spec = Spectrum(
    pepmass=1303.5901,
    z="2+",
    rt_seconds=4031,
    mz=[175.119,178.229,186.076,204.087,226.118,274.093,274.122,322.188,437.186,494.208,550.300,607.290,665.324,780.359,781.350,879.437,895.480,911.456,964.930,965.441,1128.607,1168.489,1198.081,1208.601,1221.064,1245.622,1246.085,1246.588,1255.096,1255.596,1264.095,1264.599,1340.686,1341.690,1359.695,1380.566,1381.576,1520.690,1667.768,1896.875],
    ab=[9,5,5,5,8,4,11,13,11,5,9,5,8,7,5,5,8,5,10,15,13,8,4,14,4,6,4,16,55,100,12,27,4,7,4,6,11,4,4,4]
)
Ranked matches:
#1 PQILEPRPQS(+79.97)PDLC(+57.02)DDDVEFR (prob. 90%)
Chemical formula: C108H169N30O41PS; Calculated mass: 2605.1520 Da; Mass error: +5.2 ppm; Stretches of unproven order: P1-Q2, I3-S10, P11-D12, L13-D15, V18-E19
Fragment annotation:
175.12  y1
226.12  b2
322.19  y2
550.30  y4
665.32  y5
780.36  y6
1128.61  b10-H3PO4
1168.49  y9
1208.60  b10-H2O
1340.69  b12-H3PO4
1380.57  y11

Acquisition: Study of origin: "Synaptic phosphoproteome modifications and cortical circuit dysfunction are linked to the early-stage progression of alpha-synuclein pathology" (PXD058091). Taxon: Mus musculus. Recorded for this sample: strain: C57; material: sensorimotor cortex homogenate; treatment: monomeric alpha-synuclein (control); time: 3 months post-injection; extract: phosphopeptide enrichment (PolyMAC). Protease used: trypsin. Spectra were acquired by HCD fragmentation; the instrument was Orbitrap Fusion Lumos.